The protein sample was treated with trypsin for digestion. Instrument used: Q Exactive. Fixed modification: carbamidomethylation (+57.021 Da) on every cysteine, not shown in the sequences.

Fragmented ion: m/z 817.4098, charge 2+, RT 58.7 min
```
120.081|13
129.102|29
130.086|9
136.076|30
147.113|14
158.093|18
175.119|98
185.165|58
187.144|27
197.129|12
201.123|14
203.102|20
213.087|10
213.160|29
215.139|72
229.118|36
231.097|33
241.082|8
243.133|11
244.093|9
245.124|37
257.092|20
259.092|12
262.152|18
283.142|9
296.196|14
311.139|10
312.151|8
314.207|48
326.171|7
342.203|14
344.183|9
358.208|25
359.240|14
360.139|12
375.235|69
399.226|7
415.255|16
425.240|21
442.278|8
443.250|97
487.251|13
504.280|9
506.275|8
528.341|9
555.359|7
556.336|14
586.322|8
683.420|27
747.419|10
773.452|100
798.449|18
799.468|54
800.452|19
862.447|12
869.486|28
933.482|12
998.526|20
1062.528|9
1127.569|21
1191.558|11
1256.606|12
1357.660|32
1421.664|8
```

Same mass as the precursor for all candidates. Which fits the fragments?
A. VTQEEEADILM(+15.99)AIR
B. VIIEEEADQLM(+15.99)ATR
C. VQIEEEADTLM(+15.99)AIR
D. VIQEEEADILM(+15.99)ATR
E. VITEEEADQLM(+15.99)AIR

Select E (VITEEEADQLM(+15.99)AIR). Matching the b and y ions to the spectrum gives 4 for A, 3 for B, 3 for C, 3 for D and 12 for E.

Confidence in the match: 99%
Fragment assignments: 175.119 y1; 359.240 y3; 506.275 y4; 747.419 y6; 862.447 y7; 933.482 y8; 1062.528 y9; 1191.558 y10; 1421.664 y12; 213.160 b2; 314.207 b3; 443.250 b4; 158.093 y1-NH3; 442.278 y4-CH4SO; 555.359 y5-CH4SO; 683.420 y6-CH4SO; 798.449 y7-CH4SO; 869.486 y8-CH4SO; 998.526 y9-CH4SO; 1127.569 y10-CH4SO; 1256.606 y11-CH4SO; 1357.660 y12-CH4SO; 296.196 b3-H2O; 425.240 b4-H2O; 185.165 a2; 415.255 a4; 326.171 internal ITE-H2O; 344.183 internal ITE; 360.139 internal TEE